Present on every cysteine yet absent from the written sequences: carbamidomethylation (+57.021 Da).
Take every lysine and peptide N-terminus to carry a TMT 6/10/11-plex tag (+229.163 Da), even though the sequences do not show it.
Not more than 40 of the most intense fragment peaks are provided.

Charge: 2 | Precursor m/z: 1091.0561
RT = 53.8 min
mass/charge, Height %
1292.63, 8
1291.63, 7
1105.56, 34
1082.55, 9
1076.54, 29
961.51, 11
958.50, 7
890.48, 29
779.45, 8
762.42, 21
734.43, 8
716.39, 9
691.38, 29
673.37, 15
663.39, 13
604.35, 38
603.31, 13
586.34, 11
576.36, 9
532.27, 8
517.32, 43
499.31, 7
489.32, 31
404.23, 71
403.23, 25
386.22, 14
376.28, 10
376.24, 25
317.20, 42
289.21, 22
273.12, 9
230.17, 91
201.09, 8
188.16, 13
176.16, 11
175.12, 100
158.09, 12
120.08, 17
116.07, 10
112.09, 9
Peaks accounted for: 112.09 [imm. R-NH3] | 120.08 [imm. F] | 158.09 [y1-NH3] | 175.12 [y1] | 201.09 [internal AE] | 230.17 [tag ion] | 273.12 [y2-NH3] | 289.21 [a1] | 317.20 [b1] | 376.24 [a2] | 386.22 [b2-H2O] | 403.23 [y3] | 404.23 [b2] | 489.32 [a3] | 499.31 [b3-H2O] | 517.32 [b3] | 532.27 [y4] | 576.36 [a4] | 586.34 [b4-H2O] | 603.31 [y5] | 604.35 [b4] | 663.39 [a5] | 673.37 [b5-H2O] | 691.38 [b5] | 716.39 [y6] | 734.43 [a6] | 762.42 [b6] | 890.48 [b7] | 958.50 [y8] | 961.51 [b8] | 1076.54 [b9] | 1082.55 [precursor-NH3²⁺] | 1105.56 [y9] | 1291.63 [y11] | 1292.63 [y11+i]
Best hit: SSLSSAQADFNQLAELDR
Est. probability: 99%
Could also be: none in contention
Chemical formula: C89[13C]4H150N25[15N]O34 | Monoisotopic mass: 2180.0912 Da | Matched intensity: 94% | Cleavages seen: 15 of 17 | From protein: Spectrin alpha chain, non-erythrocytic 1 (Sptan1, P16546) | Protein positions: 2138-2155 | Measured neutral mass: 2180.098 Da

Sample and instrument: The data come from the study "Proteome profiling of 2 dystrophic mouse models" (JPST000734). Sample origin: Mus musculus. Sample details: strain: C57BL/6 background; material: tibialis anterior muscle; health: mixed: healthy and Duchenne muscular dystrophy models; time: 16 weeks of age; multiplexed genotypes: wild type, mdx, mdx52 (3 mice each); fraction: IEF fraction 19. The peptides result from digestion with trypsin. Recorded with HCD fragmentation (instrument: Q Exactive).